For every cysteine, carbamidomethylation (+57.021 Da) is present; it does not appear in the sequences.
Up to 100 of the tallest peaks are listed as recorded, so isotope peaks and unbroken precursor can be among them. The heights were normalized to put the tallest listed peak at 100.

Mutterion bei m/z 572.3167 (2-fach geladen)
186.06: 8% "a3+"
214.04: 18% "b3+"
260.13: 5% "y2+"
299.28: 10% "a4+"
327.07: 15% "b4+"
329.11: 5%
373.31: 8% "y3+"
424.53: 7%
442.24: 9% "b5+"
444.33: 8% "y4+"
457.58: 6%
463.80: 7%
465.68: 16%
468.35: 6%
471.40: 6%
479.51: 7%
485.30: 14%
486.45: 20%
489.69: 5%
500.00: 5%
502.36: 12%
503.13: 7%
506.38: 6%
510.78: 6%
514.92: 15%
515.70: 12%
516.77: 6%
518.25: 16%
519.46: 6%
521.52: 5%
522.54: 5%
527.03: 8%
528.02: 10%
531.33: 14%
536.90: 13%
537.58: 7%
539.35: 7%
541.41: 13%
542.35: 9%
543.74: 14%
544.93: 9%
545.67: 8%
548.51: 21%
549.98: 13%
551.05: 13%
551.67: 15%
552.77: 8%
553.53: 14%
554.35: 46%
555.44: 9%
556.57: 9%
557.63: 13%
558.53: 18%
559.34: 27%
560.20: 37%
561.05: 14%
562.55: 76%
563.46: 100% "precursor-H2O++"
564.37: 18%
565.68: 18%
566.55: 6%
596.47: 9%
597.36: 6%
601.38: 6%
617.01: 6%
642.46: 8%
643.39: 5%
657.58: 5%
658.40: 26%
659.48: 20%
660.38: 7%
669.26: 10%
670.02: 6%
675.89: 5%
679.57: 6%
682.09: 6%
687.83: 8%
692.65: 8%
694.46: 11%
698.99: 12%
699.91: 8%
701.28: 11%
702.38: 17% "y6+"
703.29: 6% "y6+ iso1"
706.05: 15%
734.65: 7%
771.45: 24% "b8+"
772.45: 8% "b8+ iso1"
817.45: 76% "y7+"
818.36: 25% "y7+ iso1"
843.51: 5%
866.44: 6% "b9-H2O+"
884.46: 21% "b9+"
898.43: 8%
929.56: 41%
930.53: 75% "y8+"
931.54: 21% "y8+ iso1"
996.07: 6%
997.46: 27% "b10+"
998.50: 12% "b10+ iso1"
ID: GGVIDEEALLK
P(correct): 0.99
Next best: none found
Calculated mass: 1142.6183 Da | Mass error: +0.5 ppm | Intensity explained: 34% | Bond coverage: 7 of 10 | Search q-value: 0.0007 | Taxon: Ceratopteris richardii

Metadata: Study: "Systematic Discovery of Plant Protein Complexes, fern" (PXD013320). Source organism: Ceratopteris richardii. Recorded for this sample: run type: fraction series; material: frond extract; extract: native extract, size exclusion chromatography. The proteins were cleaved with trypsin. Measured on Orbitrap Fusion. Fragment m/z values are accurate only to about 0.5.